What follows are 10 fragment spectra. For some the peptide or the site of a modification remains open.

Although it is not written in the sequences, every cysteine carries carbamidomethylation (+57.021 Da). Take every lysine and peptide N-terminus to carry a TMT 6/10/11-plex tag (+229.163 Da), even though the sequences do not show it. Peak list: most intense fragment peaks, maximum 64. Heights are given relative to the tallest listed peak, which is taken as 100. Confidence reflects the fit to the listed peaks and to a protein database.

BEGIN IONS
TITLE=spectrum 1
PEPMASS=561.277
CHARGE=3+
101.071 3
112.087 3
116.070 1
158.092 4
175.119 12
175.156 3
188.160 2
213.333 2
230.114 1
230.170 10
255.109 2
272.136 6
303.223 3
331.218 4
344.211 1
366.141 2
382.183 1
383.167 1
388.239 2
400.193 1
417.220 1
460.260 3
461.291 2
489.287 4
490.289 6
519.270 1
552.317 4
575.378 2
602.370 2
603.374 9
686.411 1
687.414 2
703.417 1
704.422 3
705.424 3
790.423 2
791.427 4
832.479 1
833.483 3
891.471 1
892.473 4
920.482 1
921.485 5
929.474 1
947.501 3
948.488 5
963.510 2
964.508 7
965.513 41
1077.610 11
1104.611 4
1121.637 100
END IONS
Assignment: not identified
Neutral mass: 1680.809 Da

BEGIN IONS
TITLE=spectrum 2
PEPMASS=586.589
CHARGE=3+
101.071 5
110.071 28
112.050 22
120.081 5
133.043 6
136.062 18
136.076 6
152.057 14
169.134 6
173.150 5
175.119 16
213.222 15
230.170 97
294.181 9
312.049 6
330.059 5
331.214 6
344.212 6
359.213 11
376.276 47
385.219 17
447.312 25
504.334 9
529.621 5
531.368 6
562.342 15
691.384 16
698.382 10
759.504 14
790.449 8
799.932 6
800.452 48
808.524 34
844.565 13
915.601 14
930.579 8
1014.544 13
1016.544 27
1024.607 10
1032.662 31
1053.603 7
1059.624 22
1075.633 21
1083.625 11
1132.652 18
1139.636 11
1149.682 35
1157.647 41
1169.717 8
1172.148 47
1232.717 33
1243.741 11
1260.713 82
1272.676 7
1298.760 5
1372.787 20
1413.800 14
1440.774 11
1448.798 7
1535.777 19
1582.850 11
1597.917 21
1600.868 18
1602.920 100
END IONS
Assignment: not identified
Neutral mass: 1756.745 Da

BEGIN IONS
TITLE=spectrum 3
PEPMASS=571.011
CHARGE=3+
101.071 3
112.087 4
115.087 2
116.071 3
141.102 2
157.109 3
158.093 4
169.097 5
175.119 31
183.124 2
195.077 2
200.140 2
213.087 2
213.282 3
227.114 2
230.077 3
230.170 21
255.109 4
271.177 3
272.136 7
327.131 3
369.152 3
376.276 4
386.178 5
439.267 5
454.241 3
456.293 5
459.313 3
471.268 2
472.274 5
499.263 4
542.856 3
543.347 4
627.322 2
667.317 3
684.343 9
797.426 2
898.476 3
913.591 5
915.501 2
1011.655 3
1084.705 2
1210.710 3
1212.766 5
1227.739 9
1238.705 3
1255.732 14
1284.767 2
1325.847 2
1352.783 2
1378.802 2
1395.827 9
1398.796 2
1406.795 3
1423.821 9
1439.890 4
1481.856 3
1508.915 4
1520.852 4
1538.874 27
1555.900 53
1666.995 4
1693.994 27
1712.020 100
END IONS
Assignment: no confident match
Neutral mass: 1710.011 Da

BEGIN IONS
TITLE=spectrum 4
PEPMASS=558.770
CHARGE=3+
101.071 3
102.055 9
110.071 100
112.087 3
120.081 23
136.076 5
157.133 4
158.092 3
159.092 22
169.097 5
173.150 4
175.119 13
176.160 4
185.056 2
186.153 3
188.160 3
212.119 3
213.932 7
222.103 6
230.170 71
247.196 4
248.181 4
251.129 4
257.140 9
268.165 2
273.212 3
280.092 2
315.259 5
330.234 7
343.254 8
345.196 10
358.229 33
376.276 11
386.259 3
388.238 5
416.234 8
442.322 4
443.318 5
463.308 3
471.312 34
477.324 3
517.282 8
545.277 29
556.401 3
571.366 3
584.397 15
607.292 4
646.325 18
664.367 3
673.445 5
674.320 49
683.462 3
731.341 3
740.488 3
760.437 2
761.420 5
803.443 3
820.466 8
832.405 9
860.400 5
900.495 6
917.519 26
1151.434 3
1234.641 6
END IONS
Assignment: unassigned
Neutral mass: 1673.288 Da

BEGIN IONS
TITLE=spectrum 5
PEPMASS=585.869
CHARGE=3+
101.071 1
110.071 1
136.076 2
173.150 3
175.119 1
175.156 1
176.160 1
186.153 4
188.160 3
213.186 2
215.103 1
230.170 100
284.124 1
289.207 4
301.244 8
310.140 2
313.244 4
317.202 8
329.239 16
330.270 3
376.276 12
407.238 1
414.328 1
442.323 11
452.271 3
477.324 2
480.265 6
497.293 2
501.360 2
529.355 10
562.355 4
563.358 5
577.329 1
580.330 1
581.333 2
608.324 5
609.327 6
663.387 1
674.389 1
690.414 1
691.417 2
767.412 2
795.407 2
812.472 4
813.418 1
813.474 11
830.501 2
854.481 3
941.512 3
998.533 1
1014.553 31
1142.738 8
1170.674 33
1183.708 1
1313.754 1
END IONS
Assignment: not identified
Neutral mass: 1754.585 Da

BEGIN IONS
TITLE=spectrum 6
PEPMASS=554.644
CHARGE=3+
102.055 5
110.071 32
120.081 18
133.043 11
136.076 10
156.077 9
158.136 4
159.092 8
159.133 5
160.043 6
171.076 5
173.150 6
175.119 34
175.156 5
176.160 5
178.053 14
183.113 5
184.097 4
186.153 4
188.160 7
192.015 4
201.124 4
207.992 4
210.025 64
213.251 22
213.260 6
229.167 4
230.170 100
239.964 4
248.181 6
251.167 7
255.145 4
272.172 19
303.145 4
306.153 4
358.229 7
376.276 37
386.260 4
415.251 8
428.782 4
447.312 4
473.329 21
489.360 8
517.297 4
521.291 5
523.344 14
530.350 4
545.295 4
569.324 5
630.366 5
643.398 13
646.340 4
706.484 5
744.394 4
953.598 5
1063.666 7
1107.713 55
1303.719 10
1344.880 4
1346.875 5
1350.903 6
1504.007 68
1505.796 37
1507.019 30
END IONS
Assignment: EWTCPNLKR (prob. 0.35); else something else (prob. 0.65)
Neutral mass: 1660.910 Da
Fragment matches:
- imm. E, 102.055
- imm. C(cam), 133.043
- imm. W, 159.092
- y1, 175.119
- whole tag, 230.170
- y5^2, 428.782
- a2, 517.297
- b2, 545.295
- b3, 646.340
- y8, 1303.719

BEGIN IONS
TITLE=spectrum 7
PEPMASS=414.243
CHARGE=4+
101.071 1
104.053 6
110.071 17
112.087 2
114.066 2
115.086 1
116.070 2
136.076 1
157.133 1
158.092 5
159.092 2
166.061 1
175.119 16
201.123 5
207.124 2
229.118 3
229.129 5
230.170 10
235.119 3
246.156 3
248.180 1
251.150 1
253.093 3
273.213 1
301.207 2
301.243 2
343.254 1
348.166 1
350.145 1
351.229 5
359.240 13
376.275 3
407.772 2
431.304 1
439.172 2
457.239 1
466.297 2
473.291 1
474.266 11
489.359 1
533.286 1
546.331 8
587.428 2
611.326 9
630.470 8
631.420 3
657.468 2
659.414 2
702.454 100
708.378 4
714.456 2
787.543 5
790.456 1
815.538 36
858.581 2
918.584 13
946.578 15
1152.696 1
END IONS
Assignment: no confident match
Neutral mass: 1652.943 Da

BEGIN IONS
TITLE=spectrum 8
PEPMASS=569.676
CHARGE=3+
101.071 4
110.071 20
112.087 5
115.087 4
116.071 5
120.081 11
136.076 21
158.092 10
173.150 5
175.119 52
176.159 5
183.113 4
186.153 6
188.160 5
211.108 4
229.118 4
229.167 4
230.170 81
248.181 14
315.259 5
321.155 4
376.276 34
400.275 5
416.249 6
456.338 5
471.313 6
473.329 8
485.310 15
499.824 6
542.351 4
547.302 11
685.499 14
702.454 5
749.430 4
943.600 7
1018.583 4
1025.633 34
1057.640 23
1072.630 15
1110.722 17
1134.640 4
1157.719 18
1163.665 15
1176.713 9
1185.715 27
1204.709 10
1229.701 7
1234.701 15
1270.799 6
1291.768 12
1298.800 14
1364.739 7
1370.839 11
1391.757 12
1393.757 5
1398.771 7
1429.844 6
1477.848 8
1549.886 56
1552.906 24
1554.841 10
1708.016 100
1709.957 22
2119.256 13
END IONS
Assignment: WANKGGLIAYR (prob. 0.80); else something else (prob. 0.20)
Neutral mass: 1706.006 Da
Fragment matches:
- imm. R-NH3, 112.087
- imm. Y, 136.076
- y1-NH3, 158.092
- y1, 175.119
- whole tag, 230.170
- y2-NH3, 321.155
- b1, 416.249
- y7, 749.430
- b6, 1072.630
- a7, 1157.719
- b7, 1185.715
- a8, 1270.799
- y10, 1291.768
- b8, 1298.800

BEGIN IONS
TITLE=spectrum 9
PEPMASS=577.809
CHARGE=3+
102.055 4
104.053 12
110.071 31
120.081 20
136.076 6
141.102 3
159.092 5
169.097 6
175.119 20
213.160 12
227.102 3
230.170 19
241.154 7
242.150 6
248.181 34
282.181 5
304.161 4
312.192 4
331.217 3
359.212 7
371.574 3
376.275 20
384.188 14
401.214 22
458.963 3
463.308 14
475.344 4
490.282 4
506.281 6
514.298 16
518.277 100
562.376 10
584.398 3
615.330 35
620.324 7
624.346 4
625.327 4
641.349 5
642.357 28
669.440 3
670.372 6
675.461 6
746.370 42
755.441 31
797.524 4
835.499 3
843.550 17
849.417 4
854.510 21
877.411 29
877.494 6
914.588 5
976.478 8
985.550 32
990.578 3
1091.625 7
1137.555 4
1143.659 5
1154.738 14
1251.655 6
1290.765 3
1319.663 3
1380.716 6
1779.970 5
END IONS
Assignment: no reliable match
Neutral mass: 1730.405 Da

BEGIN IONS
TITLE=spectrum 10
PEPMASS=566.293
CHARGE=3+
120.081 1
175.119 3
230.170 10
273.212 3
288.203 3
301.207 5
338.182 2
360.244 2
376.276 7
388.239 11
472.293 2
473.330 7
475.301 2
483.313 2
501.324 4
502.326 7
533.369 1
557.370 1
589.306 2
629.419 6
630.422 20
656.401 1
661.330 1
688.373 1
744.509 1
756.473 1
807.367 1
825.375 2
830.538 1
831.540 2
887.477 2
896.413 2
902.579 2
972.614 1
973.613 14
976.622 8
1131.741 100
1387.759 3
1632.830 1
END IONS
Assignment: no reliable match
Neutral mass: 1695.857 Da

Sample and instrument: The biological source of the sample is Homo sapiens. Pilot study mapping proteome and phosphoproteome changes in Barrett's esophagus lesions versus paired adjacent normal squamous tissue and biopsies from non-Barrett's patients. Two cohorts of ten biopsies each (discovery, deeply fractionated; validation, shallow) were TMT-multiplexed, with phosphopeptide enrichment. For digestion, trypsin was used. Tandem mass spectra were obtained on Q Exactive HF-X. Fragment peaks have been charge-reduced to 1+ wherever their charge could be determined.